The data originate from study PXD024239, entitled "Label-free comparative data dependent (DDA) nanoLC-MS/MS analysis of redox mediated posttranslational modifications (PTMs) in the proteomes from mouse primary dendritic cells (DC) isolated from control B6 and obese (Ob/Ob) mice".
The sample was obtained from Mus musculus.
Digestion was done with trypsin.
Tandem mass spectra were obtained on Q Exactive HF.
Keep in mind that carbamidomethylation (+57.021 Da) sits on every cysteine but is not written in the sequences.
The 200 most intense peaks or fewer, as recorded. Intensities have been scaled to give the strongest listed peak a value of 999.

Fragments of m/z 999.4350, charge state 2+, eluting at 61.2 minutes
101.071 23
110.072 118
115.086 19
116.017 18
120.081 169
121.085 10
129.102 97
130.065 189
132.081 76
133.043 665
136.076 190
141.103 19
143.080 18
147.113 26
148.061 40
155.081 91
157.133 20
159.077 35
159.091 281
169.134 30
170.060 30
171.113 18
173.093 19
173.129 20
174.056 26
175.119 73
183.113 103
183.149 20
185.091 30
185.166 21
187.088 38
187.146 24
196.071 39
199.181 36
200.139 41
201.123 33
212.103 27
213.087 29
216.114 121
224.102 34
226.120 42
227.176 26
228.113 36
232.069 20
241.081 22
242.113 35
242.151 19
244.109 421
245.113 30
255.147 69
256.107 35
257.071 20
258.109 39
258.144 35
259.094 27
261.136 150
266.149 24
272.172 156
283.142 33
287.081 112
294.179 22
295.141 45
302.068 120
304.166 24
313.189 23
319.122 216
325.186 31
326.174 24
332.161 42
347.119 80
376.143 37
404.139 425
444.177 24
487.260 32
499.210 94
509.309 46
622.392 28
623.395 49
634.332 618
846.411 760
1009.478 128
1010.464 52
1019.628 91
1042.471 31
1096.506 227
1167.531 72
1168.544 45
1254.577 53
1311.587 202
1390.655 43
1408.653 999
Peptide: GWCWPGSASYPDFTNPR, 99%
Modifications: only the fixed ones
Molecular formula: C91H120N24O26S
Precursor error: +1.4 ppm
Matched intensity: 72%
Bond coverage: 13 of 16
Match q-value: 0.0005
Source protein: Neutral alpha-glucosidase AB (Ganab, Q8BHN3)
Precursor neutral mass: 1996.855 Da
Termini: one end was not made by the enzyme
Residues whose order the peaks leave open: G1-W2, P11-D12, T14-N15
Ions assigned: 175.119 -> y(1), 272.172 -> y(2), 487.260 -> y(4), 634.332 -> y(5), 846.411 -> y(7), 1009.478 -> y(8), 1096.506 -> y(9), 1167.531 -> y(10), 1254.577 -> y(11), 1311.587 -> y(12), 1408.653 -> y(13), 244.109 -> b(2), 404.139 -> b(3), 255.147 -> y(2)-NH3, 1390.655 -> y(13)-H2O, 216.114 -> a(2), 376.143 -> a(3), 155.081 -> int. PG, 159.077 -> int. SA, 185.091 -> int. PD-CO, 212.103 -> int. NP, 213.087 -> int. PD, 224.102 -> int. PGS-H2O, 242.113 -> int. PGS, 319.122 -> int. WC-CO, 347.119 -> int. WC, 120.081 -> imm. F, 133.043 -> imm. C(cam), 136.076 -> imm. Y, 159.091 -> imm. W, 121.085 -> imm. F iso1, 245.113 -> b(2) iso1, 1168.544 -> y(10) iso1